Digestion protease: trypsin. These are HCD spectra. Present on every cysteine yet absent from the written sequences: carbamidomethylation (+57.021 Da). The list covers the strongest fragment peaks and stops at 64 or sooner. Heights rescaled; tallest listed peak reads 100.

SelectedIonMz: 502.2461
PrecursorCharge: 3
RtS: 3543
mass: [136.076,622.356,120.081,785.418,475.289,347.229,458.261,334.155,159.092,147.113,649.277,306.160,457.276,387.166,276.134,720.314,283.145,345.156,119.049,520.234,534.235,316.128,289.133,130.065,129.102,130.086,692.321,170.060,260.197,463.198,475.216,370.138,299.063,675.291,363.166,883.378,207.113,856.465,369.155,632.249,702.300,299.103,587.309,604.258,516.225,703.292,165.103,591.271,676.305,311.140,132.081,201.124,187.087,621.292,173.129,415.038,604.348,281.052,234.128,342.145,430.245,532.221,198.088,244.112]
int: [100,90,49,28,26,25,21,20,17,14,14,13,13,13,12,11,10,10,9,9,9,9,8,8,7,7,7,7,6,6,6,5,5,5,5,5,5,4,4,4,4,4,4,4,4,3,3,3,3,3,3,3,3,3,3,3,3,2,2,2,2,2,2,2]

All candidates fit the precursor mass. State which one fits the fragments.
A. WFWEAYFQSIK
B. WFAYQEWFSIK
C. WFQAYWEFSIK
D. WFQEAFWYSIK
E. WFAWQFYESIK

WFWEAYFQSIK, candidate A.

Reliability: 99%
What each peak is: 120.081 (F immonium), 129.102 (y1-H2O), 130.086 (y1-NH3), 136.076 (Y immonium), 147.113 (y1), 159.092 (W immonium), 173.129 (int. SI-CO), 201.124 (int. SI), 260.197 (y2), 276.134 (int. FQ), 283.145 (int. YF-CO), 306.160 (a2), 311.140 (int. YF), 316.128 (int. WE), 334.155 (b2), 345.156 (int. FQS-H2O), 347.229 (y3), 363.166 (int. FQS), 369.155 (int. WEA-H2O), 387.166 (int. WEA), 457.276 (y4-H2O), 458.261 (y4-NH3), 463.198 (int. FWE), 475.289 (y4), 520.234 (b3), 534.235 (int. FWEA), 604.348 (y5-H2O), 622.356 (y5), 649.277 (b4), 692.321 (a5), 702.300 (b5-H2O), 720.314 (b5), 785.418 (y6), 883.378 (b6)